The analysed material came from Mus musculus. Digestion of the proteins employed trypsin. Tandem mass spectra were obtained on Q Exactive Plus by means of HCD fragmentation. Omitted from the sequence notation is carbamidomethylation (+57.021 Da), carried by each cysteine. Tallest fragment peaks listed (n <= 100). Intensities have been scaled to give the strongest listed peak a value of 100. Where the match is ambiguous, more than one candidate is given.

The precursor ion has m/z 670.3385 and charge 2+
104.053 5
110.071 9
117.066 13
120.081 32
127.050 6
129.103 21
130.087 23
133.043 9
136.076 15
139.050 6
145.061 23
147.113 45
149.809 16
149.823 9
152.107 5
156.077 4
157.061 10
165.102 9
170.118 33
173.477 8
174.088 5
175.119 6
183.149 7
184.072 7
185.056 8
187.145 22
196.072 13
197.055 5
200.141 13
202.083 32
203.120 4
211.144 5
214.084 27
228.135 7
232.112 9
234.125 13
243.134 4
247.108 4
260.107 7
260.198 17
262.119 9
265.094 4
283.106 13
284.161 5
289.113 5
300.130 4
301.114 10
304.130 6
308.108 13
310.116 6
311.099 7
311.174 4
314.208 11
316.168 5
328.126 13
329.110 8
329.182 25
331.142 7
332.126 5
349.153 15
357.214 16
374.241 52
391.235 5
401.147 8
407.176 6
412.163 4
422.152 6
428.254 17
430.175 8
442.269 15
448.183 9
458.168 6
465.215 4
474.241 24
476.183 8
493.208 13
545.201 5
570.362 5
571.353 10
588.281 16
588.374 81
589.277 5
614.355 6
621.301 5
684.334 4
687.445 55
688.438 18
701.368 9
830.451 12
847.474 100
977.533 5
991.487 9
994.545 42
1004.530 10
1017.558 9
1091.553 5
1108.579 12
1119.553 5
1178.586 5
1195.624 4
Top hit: GSSNFCVK[+86.0368]NIK (fairly high, 90%)
Precursor mass error: +1.7 ppm
Share of listed intensity explained: 69%
Cleavages seen: 9 of 10
Protein match: S-adenosylhomocysteine hydrolase-like protein 1 (Ahcyl1, Q80SW1)
Residues: 101-111
Taxon: Mus musculus
Residues the ladder does not order: G1-S2
Annotation:
117.066  a2
120.081  imm F
127.050  b2-H2O
129.103  y1-H2O
130.087  y1-NH3
133.043  imm C(cam)
145.061  b2
147.113  y1
174.088  int SN-CO
184.072  int SN-H2O
200.141  int NI-CO
202.083  int SN
214.084  b3-H2O
228.135  int NI
232.112  int CV-CO
234.125  int NF-CO
260.107  int CV
260.198  y2
262.119  int NF
289.113  int SSN
308.108  int FC
314.208  int VK[+86.0368]
328.126  b4-H2O
329.110  b4-NH3
329.182  int K[+86.0368]N
331.142  int SNF-H2O
349.153  int SNF
357.214  y3-NH3
374.241  y3
407.176  int FCV
422.152  int NFC
428.254  int VK[+86.0368]N
442.269  int K[+86.0368]NI
474.241  int CVK[+86.0368]
476.183  b5-NH3
493.208  b5
570.362  y4-H2O
571.353  y4-NH3
588.281  b10-H2O++
588.374  y4
687.445  y5
830.451  y6-NH3
847.474  y6
994.545  y7
1091.553  y8-NH3
1108.579  y8
1178.586  y9-NH3
1195.624  y9